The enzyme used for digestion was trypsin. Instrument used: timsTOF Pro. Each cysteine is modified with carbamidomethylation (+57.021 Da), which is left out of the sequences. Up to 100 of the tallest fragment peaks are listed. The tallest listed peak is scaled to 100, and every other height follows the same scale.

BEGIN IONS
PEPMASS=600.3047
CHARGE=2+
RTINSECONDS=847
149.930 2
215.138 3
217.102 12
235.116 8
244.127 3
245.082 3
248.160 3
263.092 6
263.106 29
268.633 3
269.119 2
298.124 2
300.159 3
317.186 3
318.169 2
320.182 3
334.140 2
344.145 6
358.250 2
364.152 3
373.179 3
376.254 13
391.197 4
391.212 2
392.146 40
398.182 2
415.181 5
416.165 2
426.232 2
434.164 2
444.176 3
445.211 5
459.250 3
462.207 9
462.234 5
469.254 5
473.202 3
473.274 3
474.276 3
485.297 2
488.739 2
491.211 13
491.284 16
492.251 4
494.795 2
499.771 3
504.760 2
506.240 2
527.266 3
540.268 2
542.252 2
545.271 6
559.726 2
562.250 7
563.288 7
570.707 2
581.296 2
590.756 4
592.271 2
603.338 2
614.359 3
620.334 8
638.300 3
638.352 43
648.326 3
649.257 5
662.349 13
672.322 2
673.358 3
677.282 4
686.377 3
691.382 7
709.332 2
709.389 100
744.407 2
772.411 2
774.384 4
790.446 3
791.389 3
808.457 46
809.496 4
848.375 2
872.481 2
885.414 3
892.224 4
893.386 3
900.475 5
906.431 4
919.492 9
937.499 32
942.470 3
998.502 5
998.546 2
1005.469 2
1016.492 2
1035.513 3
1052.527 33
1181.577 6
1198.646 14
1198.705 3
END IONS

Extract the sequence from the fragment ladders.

Precursor: m/z 600.3047; charge: 2+; neutral mass: 1198.595 Da.

y-ion series, C-terminus onward, starting at 19.018 (water plus a proton):
y2 248.160: +229.142 = a gap that fits K + T (order open)
y3 376.254: +128.094 = K
y4 491.284: +115.030 = D
y5 638.352: +147.068 = F
y6 709.389: +71.037 = A
y7 808.457: +99.068 = V
y8 937.499: +129.042 = E
y9 1052.527: +115.028 = D
Difference between MH+ and the last y ion: 147.08 = F

Beginning at a proton (1.007), read the b ions from the N-terminus:
b2 263.106: +262.099 = a gap that fits D + F, or M + M (order open)
b3 392.146: +129.040 = E
b4 491.211: +99.065 = V
b5 562.250: +71.039 = A

Reading, N- to C-terminus: FDEVAFDK[229.142] (unresolved stretches are given as masses).

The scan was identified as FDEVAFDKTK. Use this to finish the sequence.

229.142 = TK (calculated 229.143)
Its calculated mass is 1198.587 Da, and the precursor gives 1198.595.

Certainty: 99%
What each peak is: 709.389 = y6, 808.457 = y7, 638.352 = y5, 392.146 = b3, 1052.527 = y9, 937.499 = y8, 263.106 = b2, 491.284 = y4, 491.211 = b4, 376.254 = y3, 919.492 = y8-H2O, 562.250 = b5, 691.382 = y6-H2O, 344.145 = DEV internal, 469.254 = y8(2+), 415.181 = DEVA internal, 462.234 = AFDK internal, 391.197 = FDK internal, 248.160 = y2, 364.152 = a3, 473.202 = b4-H2O, 790.446 = y7-H2O, 244.127 = DK internal, 473.274 = y4-H2O, 334.140 = AFD internal